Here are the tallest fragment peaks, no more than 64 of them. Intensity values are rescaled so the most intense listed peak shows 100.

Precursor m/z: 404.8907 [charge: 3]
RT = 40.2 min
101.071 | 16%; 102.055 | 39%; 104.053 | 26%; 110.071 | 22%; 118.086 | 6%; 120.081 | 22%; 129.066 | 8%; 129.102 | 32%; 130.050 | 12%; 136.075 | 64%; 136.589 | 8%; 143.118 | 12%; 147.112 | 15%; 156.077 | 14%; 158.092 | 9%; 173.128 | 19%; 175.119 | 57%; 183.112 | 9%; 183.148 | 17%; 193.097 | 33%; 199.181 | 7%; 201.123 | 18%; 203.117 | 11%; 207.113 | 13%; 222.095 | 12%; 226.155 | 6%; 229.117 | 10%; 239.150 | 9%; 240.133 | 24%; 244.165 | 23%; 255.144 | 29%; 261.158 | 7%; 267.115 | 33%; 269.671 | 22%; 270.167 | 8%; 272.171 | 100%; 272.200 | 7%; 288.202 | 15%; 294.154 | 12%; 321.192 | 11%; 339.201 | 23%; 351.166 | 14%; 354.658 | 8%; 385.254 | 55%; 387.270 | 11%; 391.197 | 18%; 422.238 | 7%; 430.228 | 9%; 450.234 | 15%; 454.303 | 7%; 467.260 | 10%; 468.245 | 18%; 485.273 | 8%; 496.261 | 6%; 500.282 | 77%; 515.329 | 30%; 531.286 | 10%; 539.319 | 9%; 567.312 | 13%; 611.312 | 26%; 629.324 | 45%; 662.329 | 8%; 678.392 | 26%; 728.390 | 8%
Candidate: QKVEVEDIPR (secure, 99%)
Modifications: none
Calculated mass: 1211.6510 Da
Matched intensity: 49%
Backbone bonds with an ion: 6 of 9
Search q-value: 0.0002
Peak annotations: {"a1": 101.071, "imm. E": 102.055, "b2-H2O++": 120.081, "y2++": 136.589, "y1-NH3": 158.092, "y1": 175.119, "VE-CO internal": 201.123, "VE internal": 229.117, "b2-H2O": 239.150, "b2-NH3": 240.133, "y2-NH3": 255.144, "y2": 272.171, "b3-NH3": 339.201, "y3": 385.254, "b4-H2O": 467.260, "b4-NH3": 468.245, "b4": 485.273, "y4": 500.282, "b5-NH3": 567.312, "y5-H2O": 611.312, "y5": 629.324, "y6": 728.390}

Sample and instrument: The biological source of the sample is Marchantia polymorpha. Protease: trypsin. The spectra come from Q Exactive Plus, and fragmentation was by HCD.